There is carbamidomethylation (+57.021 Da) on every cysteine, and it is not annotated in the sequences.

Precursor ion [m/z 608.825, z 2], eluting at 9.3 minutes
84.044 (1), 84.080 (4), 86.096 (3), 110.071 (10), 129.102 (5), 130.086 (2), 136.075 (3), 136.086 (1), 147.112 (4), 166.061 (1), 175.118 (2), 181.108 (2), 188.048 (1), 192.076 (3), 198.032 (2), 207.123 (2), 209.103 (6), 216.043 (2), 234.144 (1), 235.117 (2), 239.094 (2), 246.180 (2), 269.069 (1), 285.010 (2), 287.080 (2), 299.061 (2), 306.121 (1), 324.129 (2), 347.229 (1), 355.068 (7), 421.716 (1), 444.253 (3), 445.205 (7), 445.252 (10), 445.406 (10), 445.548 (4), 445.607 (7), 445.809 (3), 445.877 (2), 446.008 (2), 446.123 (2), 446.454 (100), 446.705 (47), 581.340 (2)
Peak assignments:
147.112 → y1 +K
234.144 → y2 +S
347.229 → y3 +I
581.340 → y5 +PH
209.103 → b2 +AH
324.129 → b3 +D
129.102 → y1-H2O
130.086 → y1-NH3
306.121 → b3-H2O
181.108 → a2
84.044 → immonium Q-NH3
84.080 → immonium K-NH3
86.096 → immonium L/I
110.071 → immonium H
Candidate: AHDALQPHISK, probability 70%

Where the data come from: Peptides were produced with trypsin as the protease. Precursors were fragmented using HCD; instrument: Q Exactive.